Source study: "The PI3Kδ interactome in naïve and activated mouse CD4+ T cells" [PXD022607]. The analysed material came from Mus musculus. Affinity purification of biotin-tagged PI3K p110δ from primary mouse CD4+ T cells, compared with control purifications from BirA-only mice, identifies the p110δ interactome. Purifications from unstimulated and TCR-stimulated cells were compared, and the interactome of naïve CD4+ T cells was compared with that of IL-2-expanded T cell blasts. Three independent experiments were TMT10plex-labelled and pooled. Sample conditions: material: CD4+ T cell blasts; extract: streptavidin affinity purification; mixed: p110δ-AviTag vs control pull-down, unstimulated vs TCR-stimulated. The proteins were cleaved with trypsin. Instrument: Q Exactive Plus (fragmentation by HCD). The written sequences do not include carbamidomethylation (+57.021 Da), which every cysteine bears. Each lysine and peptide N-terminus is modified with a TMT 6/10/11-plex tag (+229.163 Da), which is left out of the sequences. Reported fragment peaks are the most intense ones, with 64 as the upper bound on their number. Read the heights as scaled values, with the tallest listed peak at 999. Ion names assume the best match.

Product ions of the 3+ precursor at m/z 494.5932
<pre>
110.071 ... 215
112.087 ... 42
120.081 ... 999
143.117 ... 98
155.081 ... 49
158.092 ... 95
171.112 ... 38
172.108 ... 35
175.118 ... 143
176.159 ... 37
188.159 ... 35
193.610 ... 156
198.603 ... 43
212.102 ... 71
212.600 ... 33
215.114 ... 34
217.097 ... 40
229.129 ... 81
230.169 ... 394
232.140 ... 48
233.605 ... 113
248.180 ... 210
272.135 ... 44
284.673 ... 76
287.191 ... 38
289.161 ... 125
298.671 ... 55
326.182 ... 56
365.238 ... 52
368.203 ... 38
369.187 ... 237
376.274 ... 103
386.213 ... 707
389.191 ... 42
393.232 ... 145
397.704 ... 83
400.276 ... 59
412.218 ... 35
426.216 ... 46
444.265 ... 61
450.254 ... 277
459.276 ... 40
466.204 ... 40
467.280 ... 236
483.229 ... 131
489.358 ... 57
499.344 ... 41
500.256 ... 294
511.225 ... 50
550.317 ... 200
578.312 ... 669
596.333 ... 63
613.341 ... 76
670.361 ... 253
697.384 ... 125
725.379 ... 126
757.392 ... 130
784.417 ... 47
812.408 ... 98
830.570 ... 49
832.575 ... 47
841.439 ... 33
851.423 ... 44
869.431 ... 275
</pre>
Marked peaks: y_1 +R = 175.12; y_2 +G = 232.14; y_3 +G = 289.16; y_4 +P = 386.21; y_4^2 = 193.61; y_5 +N = 500.26; y_6 +L = 613.34; y_7 +G = 670.36; y_8 +S = 757.39; b_1 +Y = 393.23; b_2 +G = 450.25; b_3 +Q = 578.31; b_4 +F = 725.38; b_5 +S = 812.41; b_6 +G = 869.43; y_1-NH3 = 158.09; y_2-NH3 = 215.11; y_3-NH3 = 272.14; y_4-H2O = 368.20; y_4-NH3 = 369.19; y_5-NH3 = 483.23; b_6-H2O = 851.42; a_1 = 365.24; a_3 = 550.32; a_4 = 697.38; a_5 = 784.42; a_6 = 841.44; internal GL-CO = 143.12; internal PG = 155.08; internal GL = 171.11; internal NP = 212.10; immonium R-NH3 = 112.09; immonium F = 120.08; whole tag = 230.17
Hits: {"YGQFSGLNPGGR": 0.99}
Modified residues: only the fixed ones; Precursor mass error: -3.2 ppm; Intensity explained: 75%; Bond coverage: 11 of 11; Species: Mus musculus; Neutral mass: 1480.758 Da; Order not shown by the fragments: none